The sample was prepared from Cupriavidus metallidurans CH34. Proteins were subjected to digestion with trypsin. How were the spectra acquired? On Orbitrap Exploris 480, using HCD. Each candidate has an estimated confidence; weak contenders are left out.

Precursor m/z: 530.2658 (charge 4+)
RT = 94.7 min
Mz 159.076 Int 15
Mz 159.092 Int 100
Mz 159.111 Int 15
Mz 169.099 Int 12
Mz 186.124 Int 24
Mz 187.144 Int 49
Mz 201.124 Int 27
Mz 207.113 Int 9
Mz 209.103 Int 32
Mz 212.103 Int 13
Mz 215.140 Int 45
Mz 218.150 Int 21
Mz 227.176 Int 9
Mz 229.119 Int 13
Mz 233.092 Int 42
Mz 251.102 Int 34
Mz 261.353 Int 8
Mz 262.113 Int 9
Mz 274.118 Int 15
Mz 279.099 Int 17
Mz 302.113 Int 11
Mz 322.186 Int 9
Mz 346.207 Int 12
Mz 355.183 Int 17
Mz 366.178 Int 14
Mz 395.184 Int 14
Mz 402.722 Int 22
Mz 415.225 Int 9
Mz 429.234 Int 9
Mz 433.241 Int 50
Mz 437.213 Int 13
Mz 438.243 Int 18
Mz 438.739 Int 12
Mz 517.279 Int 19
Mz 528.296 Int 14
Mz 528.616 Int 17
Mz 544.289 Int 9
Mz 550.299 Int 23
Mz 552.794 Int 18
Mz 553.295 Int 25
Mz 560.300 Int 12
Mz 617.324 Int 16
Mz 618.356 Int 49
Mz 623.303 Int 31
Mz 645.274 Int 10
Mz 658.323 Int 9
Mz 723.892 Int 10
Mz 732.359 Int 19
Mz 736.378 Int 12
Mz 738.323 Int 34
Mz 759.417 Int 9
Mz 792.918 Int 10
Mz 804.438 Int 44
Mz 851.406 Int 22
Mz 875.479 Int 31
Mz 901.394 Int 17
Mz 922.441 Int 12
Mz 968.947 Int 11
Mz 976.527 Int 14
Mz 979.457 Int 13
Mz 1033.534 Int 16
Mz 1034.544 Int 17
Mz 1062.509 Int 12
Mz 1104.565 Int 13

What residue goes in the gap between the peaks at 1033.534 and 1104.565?
Subtraction gives 71.031, which matches the residue mass of alanine (A) (71.037).

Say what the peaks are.
218.150 = y2 +AK, 346.207 = y4 +GA, 433.241 = y5 +S, 618.356 = y6 +K(cam), 804.438 = y7 +W, 402.722 = y7++, 875.479 = y8 +A, 438.243 = y8++, 976.527 = y9 +T, 1033.534 = y10 +G, 517.279 = y10++, 1104.565 = y11 +A, 552.794 = y11++, 279.099 = b2 +YD, 901.394 = b7, 201.124 = y2-NH3, 415.225 = y5-H2O, 429.234 = y8-H2O++, 544.289 = y11-NH3++, 658.323 = y13-NH3++, 251.102 = a2, 159.076 = int GT, 209.103 = int AH, 229.119 = int LD, 274.118 = int DW-CO, 302.113 = int DW, 322.186 = int AHL, 366.178 = int HLD, 395.184 = int WAH, 437.213 = int AHLD, 159.092 = immonium W, 553.295 = y11++ isotope, 1034.544 = y10 isotope

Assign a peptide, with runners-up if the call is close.
YDWAHLDIAGTAWK(cam)SGAAK - 90%

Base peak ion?
At m/z 159.092 the ion is immonium W, which denotes the immonium ion of tryptophan.